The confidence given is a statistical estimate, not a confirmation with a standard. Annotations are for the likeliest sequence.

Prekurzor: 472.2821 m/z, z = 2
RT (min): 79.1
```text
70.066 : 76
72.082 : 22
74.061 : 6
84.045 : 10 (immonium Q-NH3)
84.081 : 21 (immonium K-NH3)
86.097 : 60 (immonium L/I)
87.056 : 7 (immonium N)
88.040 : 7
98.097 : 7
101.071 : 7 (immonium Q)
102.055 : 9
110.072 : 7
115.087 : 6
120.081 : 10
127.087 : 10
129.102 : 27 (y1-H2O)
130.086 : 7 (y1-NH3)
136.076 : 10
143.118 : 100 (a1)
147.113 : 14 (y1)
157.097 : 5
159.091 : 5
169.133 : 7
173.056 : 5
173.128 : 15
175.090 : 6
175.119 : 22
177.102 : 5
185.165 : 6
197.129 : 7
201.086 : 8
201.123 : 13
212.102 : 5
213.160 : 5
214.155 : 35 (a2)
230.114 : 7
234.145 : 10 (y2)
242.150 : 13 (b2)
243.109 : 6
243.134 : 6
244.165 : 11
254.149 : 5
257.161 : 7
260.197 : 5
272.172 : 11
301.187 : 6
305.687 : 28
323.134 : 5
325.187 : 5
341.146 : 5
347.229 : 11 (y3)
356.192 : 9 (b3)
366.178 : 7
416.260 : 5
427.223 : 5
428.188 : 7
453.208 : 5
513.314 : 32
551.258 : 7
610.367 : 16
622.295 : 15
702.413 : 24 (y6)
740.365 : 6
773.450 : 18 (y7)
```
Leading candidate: (+57.02)-LANQILSK
Estimated confidence: good
Molecular formula: C41H74N12O13
Calculated mass: 942.5498 Da
Mass error: -0.2 ppm
Matched intensity: 43%
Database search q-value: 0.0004
Observed mass: 942.550 Da

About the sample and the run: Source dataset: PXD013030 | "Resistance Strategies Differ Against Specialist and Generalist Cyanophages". Cleavage enzyme: trypsin. Fragmentation was carried out by HCD, with Q Exactive as the instrument.